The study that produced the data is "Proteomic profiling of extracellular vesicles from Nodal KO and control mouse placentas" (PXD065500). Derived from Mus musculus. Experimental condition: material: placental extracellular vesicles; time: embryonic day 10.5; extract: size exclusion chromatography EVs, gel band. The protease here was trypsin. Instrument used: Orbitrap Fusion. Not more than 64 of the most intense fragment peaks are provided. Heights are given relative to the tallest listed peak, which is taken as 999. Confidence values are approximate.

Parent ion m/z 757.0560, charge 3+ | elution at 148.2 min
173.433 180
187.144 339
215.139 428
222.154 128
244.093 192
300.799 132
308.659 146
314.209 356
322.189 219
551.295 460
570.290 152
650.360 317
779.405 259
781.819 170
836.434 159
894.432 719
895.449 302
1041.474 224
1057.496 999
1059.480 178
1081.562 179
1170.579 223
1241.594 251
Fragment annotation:
m/z 322.189: y2
m/z 551.295: y4
m/z 650.360: y5
m/z 779.405: y6
m/z 894.432: y7
m/z 1057.496: y8
m/z 1170.579: y9
m/z 215.139: b2
m/z 314.209: b3
m/z 1081.562: b10-H2O
m/z 187.144: a2
m/z 895.449: y7 M+1
Likeliest peptide: TLVLTGQWEALYDEVTQFR, probability 99%
Modified residues: none
Molecular formula: C104H157N25O32
Theoretical neutral mass: 2268.1426 Da
Error: +1.6 ppm
Intensity explained: 72%
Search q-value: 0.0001
Protein's organism: Mus musculus
Measured neutral mass: 2268.146 Da
Order not fixed by the main ion series: T1-L2, L4-A10, T16-Q17, F18-R19